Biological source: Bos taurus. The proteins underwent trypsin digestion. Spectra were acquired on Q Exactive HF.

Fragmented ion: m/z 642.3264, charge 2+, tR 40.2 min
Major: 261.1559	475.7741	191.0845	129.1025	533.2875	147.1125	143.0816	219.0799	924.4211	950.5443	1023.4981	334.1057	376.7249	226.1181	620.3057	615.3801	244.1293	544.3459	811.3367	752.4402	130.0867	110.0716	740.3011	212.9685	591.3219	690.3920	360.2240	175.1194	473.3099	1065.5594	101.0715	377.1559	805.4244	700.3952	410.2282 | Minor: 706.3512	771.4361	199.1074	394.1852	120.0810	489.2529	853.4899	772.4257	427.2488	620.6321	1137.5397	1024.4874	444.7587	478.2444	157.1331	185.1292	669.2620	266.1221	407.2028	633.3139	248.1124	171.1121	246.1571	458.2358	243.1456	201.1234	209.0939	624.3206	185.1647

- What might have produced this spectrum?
  1. SMDPTHAALVNK (confidence 99%)

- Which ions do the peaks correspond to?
  147.1125 -> y1 +K; 261.1559 -> y2 +N; 360.2240 -> y3 +V; 473.3099 -> y4 +L; 544.3459 -> y5 +A; 615.3801 -> y6 +A; 752.4402 -> y7 +H; 376.7249 -> y7²⁺; 853.4899 -> y8 +T; 427.2488 -> y8²⁺; 950.5443 -> y9 +P; 475.7741 -> y9²⁺; 1065.5594 -> y10 +D; 533.2875 -> y10²⁺; 219.0799 -> b2 +SM; 334.1057 -> b3 +D; 669.2620 -> b6 +PTH; 740.3011 -> b7 +A; 811.3367 -> b8 +A; 924.4211 -> b9 +L; 1023.4981 -> b10 +V; 1137.5397 -> b11 +N; 129.1025 -> y1-H2O; 130.0867 -> y1-NH3; 243.1456 -> y2-H2O; 244.1293 -> y2-NH3; 191.0845 -> a2; 633.3139 -> p-H2O²⁺; 143.0816 -> AA internal; 157.1331 -> AL-CO internal; 171.1121 -> PT-CO internal; 185.1292 -> AL internal; 199.1074 -> PT internal; 407.2028 -> PTHA internal; 591.3219 -> PTHAAL internal; 110.0716 -> immonium H

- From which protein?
  Glycine N-phenylacetyltransferase (O77512), residues 171 to 182; number of other genes with the same peptide: 2.

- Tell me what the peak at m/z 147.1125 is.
  The ion observed at m/z 147.1125 is y1. It represents the last residue (K), charge 1+.